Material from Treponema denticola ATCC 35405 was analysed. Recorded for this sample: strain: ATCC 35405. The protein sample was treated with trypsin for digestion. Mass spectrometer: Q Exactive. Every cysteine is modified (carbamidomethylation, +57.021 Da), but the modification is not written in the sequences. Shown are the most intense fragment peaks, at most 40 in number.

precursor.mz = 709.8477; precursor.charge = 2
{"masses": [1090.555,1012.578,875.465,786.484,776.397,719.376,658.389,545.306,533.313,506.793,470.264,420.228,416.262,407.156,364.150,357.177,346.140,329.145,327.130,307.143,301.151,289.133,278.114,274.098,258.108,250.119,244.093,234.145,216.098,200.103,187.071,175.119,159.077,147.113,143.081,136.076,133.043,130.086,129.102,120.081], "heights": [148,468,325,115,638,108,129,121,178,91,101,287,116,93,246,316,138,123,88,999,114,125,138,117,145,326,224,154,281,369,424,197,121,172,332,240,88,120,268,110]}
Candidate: AAGESQVGGELICK
Confidence in the match: 0.99
Not ruled out: none
Mods: only the fixed ones
Elemental formula: C58H99N17O22S
Monoisotopic mass: 1417.6871 Da
Error: -4.4 ppm
Intensity explained: 66%
Cleavages seen: 10 of 13
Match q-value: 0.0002
Taxon: Treponema denticola
Residues the ladder does not order: S5-Q6, G9-E10
Assignments:
mz,ion
129.102,y1-H2O+
130.086,y1-NH3+
133.043,C(cam) immonium
143.081,b2+
147.113,y1+
159.077,int. GE-CO
187.071,int. GE
200.103,b3+
216.098,int. SQ
244.093,int. GGE
258.108,int. AGE
289.133,y2-H2O+
301.151,a4+
307.143,y2+
329.145,b4+
357.177,int. GGEL
420.228,y3+
533.313,y4+
719.376,y6+
776.397,y7+
875.465,y8+
1090.555,y10+
Probably co-isolated: NYEPEKIEGAIR/2 at m/z 709.87, with y1+ 175.119, b2+ 278.114, b3+ 407.156, y4+ 416.262, y5+ 545.306, y6+ 658.389, y7+ 786.484, y9+ 1012.578